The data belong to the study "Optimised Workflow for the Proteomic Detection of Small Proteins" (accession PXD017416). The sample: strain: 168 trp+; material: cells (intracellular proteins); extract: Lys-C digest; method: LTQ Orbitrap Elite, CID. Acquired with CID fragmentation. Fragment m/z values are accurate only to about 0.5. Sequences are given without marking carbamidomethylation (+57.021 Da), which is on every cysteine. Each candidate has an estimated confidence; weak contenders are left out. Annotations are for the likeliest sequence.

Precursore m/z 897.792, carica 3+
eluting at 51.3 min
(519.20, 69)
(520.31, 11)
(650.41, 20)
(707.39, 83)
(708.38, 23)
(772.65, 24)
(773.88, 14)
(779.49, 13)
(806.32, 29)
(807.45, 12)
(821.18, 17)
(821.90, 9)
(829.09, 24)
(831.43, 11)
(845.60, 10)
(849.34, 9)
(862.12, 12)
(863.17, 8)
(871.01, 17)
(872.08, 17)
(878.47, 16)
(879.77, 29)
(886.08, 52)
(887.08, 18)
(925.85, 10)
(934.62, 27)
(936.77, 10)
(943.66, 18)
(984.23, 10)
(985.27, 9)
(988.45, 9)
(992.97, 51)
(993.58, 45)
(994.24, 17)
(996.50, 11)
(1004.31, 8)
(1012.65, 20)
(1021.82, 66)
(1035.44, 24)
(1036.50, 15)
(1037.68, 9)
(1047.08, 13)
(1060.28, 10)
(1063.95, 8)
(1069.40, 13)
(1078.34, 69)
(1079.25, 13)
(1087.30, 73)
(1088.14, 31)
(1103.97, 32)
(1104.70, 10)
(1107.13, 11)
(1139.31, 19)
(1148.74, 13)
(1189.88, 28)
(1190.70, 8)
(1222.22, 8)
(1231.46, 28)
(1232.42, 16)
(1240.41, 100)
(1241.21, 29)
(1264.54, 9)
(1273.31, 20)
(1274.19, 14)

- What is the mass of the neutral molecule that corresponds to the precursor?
  Taking the proton mass 1.00728 off the m/z and then multiplying by 3 gives 2690.354 Da.

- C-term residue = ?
  K (lysine).

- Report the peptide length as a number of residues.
  The peptide is 24 residues long.

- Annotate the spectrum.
  1240.41 -> y22++, 707.39 -> y6, 1087.30 -> b20++, 519.20 -> y4, 1021.82 -> b19++, 992.97 -> b18++, 1103.97 -> y19++, 806.32 -> y7, 879.77 -> b16++, 1189.88 -> y21++, 934.62 -> y8 or b17-H2O++, 1035.44 -> y9, 829.09 -> b15++, 772.65 -> b14++, 708.38 -> y6 iso1, 1273.31 -> b23++, 1012.65 -> b19-H2O++, 650.41 -> y5, 1139.31 -> y20++, 943.66 -> b17++, 1036.50 -> y9 iso1, 1148.74 -> y10, 807.45 -> y7 iso1, 520.31 -> y4 iso1

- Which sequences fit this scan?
  1. IVTTANTDEEARELLTQVGMPFQK: 99%